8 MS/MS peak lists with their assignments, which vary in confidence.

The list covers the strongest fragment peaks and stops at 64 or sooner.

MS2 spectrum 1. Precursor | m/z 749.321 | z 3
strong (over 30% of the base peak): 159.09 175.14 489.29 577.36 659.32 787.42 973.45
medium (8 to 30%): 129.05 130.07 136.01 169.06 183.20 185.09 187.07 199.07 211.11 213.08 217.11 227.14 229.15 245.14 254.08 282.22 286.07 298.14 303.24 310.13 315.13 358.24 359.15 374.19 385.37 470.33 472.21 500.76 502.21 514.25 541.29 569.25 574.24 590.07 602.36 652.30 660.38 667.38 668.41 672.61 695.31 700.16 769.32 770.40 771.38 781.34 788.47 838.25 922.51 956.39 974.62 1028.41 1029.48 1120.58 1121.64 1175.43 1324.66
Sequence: ASDS(+79.97)NTHEGFFWQGLWQR
Estimated confidence: 0.60
Other candidates: ASDSNT(+79.97)HEGFFWQGLWQR (0.30)
The doubt is over which residue is modified.
Peak assignments, assuming the first:
y1	175.14
y2	303.24
y3	489.29
y3 2+	245.14
y4	602.36
y5	659.32
y6	787.42
y7	973.45
y8	1120.58
y10	1324.66
y3-NH3	472.21
y6-NH3	770.40
b7-H3PO4	695.31
b10-H3PO4	1028.41
y5 isotope	660.38
y6 isotope	788.47
y7 isotope	974.62
y8 isotope	1121.64

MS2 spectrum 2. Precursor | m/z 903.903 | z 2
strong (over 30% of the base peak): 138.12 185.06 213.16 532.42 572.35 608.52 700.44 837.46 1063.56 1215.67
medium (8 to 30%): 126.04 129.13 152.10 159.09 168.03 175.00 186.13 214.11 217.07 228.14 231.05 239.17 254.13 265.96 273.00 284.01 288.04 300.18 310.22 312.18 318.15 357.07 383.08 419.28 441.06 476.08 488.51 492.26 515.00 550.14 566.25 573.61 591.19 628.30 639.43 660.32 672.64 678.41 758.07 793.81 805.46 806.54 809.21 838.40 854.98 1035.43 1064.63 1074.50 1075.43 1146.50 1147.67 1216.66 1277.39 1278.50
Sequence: SASETST(+79.97)PEHQGGGLLR
Estimated confidence: 0.95
Elemental formula: C70H116N23O31P
Peak assignments:
y1	175.00
y6	572.35
y7	700.44
y8	837.46
y8 2+	419.28
y10	1063.56
y10 2+	532.42
b2	159.09
b5	476.08
y11-H3PO4	1146.50
b3-H2O	228.14
b4-H2O	357.07
prec-H3PO4 2+	854.98
y8 isotope	838.40
y10 isotope	1064.63
y11-H3PO4 isotope	1147.67

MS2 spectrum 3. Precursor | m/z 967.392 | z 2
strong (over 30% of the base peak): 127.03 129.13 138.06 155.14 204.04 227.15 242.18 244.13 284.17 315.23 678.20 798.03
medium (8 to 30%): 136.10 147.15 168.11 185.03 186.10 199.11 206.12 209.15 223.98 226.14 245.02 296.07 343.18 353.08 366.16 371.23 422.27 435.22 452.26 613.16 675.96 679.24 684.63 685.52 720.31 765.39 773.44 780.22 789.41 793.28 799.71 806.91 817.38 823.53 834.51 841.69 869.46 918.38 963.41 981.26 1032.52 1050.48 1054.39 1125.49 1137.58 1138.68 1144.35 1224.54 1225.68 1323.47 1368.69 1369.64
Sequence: GPSPEGSSSS(+79.97)ESSPEHAPK
Estimated confidence: 0.35
Other candidates: GPSPEGSSSSES(+79.97)SPEHAPK (0.25); GPSPEGSSSSESS(+79.97)PEHAPK (0.25); GPSPEGSSS(+79.97)SESSPEHAPK (0.05)
The doubt is over which residue is modified.
Peak assignments, assuming the first:
y1	147.15
y2	244.13
y3	315.23
y4	452.26
y6	678.20
y7	765.39
b2	155.14
b3	242.18
y1-H2O	129.13
y2-H2O	226.14
y2-NH3	227.15
y4-NH3	435.22
y8-H2O	834.51
y10-H3PO4	1050.48
y11-H3PO4	1137.58
y12-H3PO4	1224.54
y14-H3PO4	1368.69
y16-H3PO4 2+	798.03
a2	127.03
a11	1054.39
prec-H3PO4 2+	918.38
y6 isotope	679.24
y11-H3PO4 isotope	1138.68
y12-H3PO4 isotope	1225.68
y14-H3PO4 isotope	1369.64

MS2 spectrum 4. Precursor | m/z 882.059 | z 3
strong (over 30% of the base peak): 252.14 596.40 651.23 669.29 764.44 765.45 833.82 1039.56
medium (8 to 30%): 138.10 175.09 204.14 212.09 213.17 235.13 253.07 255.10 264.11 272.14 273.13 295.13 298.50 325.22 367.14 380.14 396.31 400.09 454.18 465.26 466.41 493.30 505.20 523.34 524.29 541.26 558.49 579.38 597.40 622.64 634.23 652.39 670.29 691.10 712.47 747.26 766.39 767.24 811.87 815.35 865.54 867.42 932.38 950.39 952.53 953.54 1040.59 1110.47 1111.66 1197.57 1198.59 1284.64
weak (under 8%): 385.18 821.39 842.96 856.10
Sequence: NHDSSQPTT(+79.97)PSQSSASSTPAPNLPR
Estimated confidence: 0.65
Other candidates: NHDSSQPTTPS(+79.97)QSSASSTPAPNLPR (0.25)
The doubt is over which residue is modified.
Peak assignments, assuming the first:
y1	175.09
y2	272.14
y3	385.18
y5	596.40
y7	764.44
y8	865.54
y9	952.53
y10	1039.56
y11	1110.47
y13	1284.64
b2	252.14
b3	367.14
b4	454.18
b5	541.26
b6	669.29
b8	867.42
b2-NH3	235.13
b6-H2O	651.23
b9-H3PO4	950.39
b10-H3PO4 2+	524.29
y5 isotope	597.40
b6-H2O isotope	652.39
b6 isotope	670.29
y7 isotope	765.45
y9 isotope	953.54
y10 isotope	1040.59
y11 isotope	1111.66

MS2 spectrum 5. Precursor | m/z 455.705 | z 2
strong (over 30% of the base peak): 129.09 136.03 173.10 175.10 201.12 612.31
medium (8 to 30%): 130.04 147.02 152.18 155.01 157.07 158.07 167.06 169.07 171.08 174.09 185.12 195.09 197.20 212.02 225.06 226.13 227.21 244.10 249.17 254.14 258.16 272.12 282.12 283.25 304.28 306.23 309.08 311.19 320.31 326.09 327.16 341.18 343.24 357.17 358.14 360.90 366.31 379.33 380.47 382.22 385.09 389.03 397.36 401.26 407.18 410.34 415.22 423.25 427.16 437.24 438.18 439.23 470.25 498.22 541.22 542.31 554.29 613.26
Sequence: LSPSSS(+79.97)PR
Estimated confidence: 0.80
Other candidates: something else (0.20)
Peak assignments:
y1	175.10
y2	272.12
b2	201.12
b4	385.09
y3-H3PO4	341.18
y6-H3PO4	612.31
b6-H3PO4	541.22
a2	173.10
b6-H3PO4 isotope	542.31

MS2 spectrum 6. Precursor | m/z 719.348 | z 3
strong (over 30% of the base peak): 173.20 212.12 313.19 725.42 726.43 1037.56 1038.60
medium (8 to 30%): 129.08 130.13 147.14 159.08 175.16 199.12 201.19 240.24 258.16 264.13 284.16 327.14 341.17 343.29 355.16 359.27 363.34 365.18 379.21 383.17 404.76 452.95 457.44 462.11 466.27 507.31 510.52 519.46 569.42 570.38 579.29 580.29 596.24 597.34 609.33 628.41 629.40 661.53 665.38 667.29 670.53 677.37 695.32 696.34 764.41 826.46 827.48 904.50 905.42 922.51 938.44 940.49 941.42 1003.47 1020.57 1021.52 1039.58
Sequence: EKS(+79.97)PPDQSAVPNTPPSTPVK
Estimated confidence: 0.85
Other candidates: EKSPPDQS(+79.97)AVPNTPPSTPVK (0.15)
The doubt is over which residue is modified.
Elemental formula: C90H147N24O35P
Peak assignments, assuming the first:
y1	147.14
y3	343.29
y6	628.41
y7	725.42
y7 2+	363.34
y8	826.46
y9	940.49
y10	1037.56
y10 2+	519.46
b2	258.16
y1-H2O	129.08
b3-H3PO4	327.14
b7-H3PO4 or b15-H3PO4 2+	764.41
y9-H2O or b9-H3PO4	922.51
y10-NH3 or b9	1020.57
y6 isotope	629.40
y7 isotope	726.43
y8 isotope	827.48
y10 isotope	1038.60

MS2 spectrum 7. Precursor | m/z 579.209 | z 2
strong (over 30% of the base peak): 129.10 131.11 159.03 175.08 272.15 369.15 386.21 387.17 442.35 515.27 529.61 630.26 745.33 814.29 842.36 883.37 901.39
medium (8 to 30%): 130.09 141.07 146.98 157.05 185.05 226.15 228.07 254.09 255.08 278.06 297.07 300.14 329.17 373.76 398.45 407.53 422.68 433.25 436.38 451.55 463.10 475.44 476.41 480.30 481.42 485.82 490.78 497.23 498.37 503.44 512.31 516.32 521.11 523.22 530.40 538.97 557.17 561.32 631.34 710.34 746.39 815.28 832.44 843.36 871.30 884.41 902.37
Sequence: ASS(+79.97)SDDEGGPR
Estimated confidence: 0.50
Other candidates: ASSS(+79.97)DDEGGPR (0.40); AS(+79.97)SSDDEGGPR (0.10)
The doubt is over which residue is modified.
Peak assignments, assuming the first:
y1	175.08
y2	272.15
y3	329.17
y4	386.21
y5	515.27
y6	630.26
y7	745.33
y8	832.44
b2	159.03
y1-H2O	157.05
y5-H2O	497.23
y9-H3PO4	901.39
b2-H2O	141.07
b3-H3PO4	228.07
a2	131.11
y4 isotope	387.17
y5 isotope	516.32
y6 isotope	631.34
y9-H3PO4 isotope	902.37

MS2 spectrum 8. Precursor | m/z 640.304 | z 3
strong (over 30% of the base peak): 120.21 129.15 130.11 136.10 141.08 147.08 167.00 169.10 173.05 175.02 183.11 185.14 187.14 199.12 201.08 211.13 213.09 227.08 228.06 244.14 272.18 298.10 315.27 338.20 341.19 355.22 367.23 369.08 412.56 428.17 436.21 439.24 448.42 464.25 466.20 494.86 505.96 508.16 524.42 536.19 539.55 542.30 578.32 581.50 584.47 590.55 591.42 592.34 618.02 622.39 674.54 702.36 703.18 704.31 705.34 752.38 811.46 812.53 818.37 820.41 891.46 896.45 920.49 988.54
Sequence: ISHTS(+79.97)PDIPAEVQMSVK
Estimated confidence: 0.95
Elemental formula: C79H132N21O30PS
Peak assignments:
y1	147.08
y4	464.25
y5	592.34
y7	820.41
y8	891.46
y9	988.54
y9 2+	494.86
b2	201.08
b3	338.20
b4	439.24
b7	818.37
b8 2+	466.20
a2	173.05

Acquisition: Sample organism: Mus musculus. The instrument used was Orbitrap Fusion Lumos. MS2 resolution: low (0.5 m/z tolerance).